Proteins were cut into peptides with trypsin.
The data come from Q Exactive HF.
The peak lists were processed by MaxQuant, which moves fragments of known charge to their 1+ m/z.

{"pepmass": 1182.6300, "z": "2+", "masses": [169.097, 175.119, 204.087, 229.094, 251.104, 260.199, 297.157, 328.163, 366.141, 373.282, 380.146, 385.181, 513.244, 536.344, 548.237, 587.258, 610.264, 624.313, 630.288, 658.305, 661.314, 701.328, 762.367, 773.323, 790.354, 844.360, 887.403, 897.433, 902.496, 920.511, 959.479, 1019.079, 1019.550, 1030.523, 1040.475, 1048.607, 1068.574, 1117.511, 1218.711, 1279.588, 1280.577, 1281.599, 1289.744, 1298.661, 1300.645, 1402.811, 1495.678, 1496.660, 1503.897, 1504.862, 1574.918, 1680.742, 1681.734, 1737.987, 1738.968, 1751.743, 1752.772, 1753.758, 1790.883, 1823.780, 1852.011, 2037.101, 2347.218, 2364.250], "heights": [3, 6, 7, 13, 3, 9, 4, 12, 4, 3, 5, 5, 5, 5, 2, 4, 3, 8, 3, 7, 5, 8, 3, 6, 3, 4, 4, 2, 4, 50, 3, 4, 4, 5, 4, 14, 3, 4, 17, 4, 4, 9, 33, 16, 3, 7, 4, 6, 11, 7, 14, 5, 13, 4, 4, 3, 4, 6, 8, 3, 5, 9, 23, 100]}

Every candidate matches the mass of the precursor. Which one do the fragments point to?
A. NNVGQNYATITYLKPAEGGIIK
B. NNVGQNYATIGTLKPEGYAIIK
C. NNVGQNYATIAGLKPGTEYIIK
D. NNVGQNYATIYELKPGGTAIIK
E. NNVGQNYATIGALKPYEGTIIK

Option C, NNVGQNYATIAGLKPGTEYIIK. How many b and y ions does each candidate match? 15 for A, 15 for B, 19 for C, 15 for D and 17 for E.

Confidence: very strong
Peak assignments:
229.094 b2
260.199 y2
328.163 b3
373.282 y3
385.181 b4
513.244 b5
536.344 y4
548.237 internal PGTEY
610.264 b6-NH3
773.323 b7-NH3
790.354 b7
844.360 b8-NH3
902.496 y8-H2O
920.511 y8
1048.607 y9
1068.574 y20^2+
1218.711 y11
1289.744 y12
1298.661 b13-H2O
1402.811 y13
1503.897 y14
1574.918 y15
1737.987 y16
1852.011 y17
2037.101 y19
2364.250 precursor